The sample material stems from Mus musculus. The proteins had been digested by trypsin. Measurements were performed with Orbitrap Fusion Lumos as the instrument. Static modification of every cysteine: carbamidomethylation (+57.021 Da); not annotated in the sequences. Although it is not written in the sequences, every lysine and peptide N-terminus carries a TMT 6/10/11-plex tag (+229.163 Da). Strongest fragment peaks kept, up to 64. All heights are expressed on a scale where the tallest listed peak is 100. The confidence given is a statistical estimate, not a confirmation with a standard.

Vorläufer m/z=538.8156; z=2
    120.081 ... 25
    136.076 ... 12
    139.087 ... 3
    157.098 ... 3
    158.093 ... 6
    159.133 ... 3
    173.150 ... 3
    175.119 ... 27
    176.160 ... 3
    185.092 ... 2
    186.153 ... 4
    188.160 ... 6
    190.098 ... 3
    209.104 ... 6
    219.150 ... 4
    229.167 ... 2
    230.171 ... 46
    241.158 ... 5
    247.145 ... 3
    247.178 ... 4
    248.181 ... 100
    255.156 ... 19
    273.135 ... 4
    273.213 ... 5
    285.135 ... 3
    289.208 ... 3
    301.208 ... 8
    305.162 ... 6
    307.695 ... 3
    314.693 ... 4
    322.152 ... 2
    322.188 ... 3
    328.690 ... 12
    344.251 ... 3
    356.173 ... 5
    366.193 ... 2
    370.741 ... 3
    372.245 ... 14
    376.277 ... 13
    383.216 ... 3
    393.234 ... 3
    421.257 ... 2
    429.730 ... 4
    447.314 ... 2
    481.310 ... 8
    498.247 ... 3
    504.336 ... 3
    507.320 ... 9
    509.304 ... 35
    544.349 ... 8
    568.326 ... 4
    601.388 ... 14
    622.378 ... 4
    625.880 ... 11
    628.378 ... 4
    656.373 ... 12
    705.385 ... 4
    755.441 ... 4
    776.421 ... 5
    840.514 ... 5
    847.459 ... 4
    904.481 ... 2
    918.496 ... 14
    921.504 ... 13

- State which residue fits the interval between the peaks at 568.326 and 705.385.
  Measured gap 137.059 versus residue mass 137.059: a match to histidine (H).

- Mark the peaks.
  175.119 = y1 | 322.188 = y2 | 421.257 = y3 | 568.326 = y4 | 705.385 = y5 | 776.421 = y6 | 301.208 = b1 | 372.245 = b2 | 509.304 = b3 | 656.373 = b4 | 328.690 = b4²⁺ | 755.441 = b5 | 158.093 = y1-NH3 | 305.162 = y2-NH3 | 273.213 = a1 | 344.251 = a2 | 481.310 = a3 | 628.378 = a4 | 356.173 = int(AHF) | 120.081 = imm F | 230.171 = tag ion

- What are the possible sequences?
  AAHFVFR
Match probability: 0.99

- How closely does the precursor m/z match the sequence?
  Compared with the calculated m/z (538.8138), the error amounts to +3.4 ppm.